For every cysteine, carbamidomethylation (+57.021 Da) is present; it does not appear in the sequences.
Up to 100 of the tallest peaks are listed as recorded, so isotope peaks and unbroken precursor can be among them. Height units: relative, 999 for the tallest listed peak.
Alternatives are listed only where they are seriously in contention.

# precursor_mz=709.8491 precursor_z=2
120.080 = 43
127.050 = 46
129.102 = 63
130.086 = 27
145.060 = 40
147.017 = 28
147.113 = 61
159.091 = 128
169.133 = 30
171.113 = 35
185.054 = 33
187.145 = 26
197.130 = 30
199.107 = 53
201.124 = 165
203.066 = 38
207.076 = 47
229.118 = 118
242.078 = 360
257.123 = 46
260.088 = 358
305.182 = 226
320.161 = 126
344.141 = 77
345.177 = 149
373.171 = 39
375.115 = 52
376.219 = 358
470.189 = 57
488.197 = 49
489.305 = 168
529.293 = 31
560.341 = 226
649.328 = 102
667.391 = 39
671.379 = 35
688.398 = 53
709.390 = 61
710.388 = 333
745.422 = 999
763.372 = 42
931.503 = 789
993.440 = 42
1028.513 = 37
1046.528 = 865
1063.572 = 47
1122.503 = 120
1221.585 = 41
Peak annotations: y8 at 745.422; y10 at 1046.528; y9 at 931.503; b3-H2O at 242.078; b3 at 260.088; y4 at 376.219; y6 at 560.341; y3 at 305.182; y5 at 489.305; int DL-CO at 201.124; a4 at 345.177; imm W at 159.091; int DL at 229.118; y1-H2O at 129.102; y1 at 147.113; b5-H2O at 470.189; y7 at 688.398; b5 at 488.197; b2-H2O at 127.050; int GQA at 257.123; b2 at 145.060; b4 at 373.171; int SD at 203.066; y10-H2O at 1028.513; y7-NH3 at 671.379; int SD-H2O at 185.054; y1-NH3 at 130.086
Best candidate: GSDLDWGQALAGTK
Probability correct: 99%
PTMs: none | Molecular formula: C61H95N17O22 | Calculated monoisotopic mass: 1417.6838 Da | Precursor error: -0.1 ppm | Bond coverage: 11 of 13 | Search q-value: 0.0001

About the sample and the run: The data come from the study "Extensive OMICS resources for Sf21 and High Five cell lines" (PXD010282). The study covers Spodoptera frugiperda and Trichoplusia ni. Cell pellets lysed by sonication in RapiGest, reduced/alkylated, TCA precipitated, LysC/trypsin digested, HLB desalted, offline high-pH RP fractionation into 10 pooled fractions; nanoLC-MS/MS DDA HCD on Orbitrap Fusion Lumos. Recorded for this sample: strain: High Five; material: cells; extract: tryptic peptides, high pH reversed-phase prefractionated; method: MaxQuant Andromeda peak list, HCD FTMS. The digestion used trypsin. Peaks come from MaxQuant's processed lists, in which most multiply charged fragments are given as 1+.